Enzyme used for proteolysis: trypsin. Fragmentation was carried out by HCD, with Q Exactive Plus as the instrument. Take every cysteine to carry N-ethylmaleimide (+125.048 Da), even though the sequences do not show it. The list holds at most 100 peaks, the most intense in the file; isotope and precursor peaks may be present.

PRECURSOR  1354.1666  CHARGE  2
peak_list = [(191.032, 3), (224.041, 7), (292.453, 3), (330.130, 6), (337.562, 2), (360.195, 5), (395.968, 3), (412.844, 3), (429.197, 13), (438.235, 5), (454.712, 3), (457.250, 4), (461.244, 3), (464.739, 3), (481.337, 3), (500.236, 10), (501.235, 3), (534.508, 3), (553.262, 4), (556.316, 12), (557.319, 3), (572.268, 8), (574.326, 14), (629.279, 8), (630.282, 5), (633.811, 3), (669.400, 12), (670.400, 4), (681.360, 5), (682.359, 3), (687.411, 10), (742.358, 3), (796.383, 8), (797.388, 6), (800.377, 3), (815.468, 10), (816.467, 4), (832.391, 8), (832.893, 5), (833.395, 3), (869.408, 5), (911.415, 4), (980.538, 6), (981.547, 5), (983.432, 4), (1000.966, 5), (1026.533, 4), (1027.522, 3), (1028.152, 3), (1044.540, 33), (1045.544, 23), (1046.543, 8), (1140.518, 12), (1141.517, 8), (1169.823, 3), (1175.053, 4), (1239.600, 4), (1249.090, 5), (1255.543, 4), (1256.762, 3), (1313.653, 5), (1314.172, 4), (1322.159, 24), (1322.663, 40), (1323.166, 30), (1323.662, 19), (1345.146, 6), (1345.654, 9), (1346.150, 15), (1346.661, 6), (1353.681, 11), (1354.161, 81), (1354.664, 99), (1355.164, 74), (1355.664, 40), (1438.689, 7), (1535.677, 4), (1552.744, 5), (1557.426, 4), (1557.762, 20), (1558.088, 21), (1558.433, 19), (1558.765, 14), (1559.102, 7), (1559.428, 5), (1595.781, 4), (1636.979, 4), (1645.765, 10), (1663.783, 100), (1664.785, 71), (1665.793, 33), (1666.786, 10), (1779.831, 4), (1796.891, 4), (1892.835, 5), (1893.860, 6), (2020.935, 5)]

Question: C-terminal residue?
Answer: It is lysine (K).

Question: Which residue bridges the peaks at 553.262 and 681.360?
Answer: The difference is 128.098, which corresponds to lysine (K), residue mass 128.095.

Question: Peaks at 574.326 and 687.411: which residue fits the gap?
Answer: gap=113.085; residue=leucine or isoleucine (L/I); residue mass=113.084

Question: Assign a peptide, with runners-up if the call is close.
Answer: VLM(ox)LTLQNDPPTLDTGADDKDQYK
Probability: 99%

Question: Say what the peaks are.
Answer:
mz,ion
360.195,b3
438.235,y3
553.262,y4
556.316,b5-18
557.319,b5-18 iso1
574.326,b5
669.400,b6-18
670.400,b6-18 iso1
681.360,y5
682.359,y5 iso1
687.411,b6
796.383,y6
797.388,y6 iso1
815.468,b7
816.467,b7 iso1
832.391,y15^2
832.893,y15^2 iso1
833.395,y15^2 iso2
911.415,y7
980.538,b9-64
981.547,b9-64 iso1
1026.533,b9-18
1027.522,b9-17
1044.540,b9
1045.544,b9 iso1
1046.543,b9 iso2
1140.518,y10
1141.517,y10 iso1
1255.543,y11
1322.159,precursor-64^2
1322.663,precursor-64^2 iso1
1323.166,precursor-64^2 iso2
1323.662,precursor-64^2 iso3
1345.146,precursor-18^2
1345.654,precursor-18^2 iso1
1346.150,precursor-18^2 iso2
1346.661,precursor-18^2 iso3
1354.161,precursor^2
1354.664,precursor^2 iso1
1355.164,precursor^2 iso2
1355.664,precursor^2 iso3
1645.765,y15-18
1663.783,y15
1664.785,y15 iso1
1665.793,y15 iso2
1666.786,y15 iso3
1796.891,b17
1892.835,y17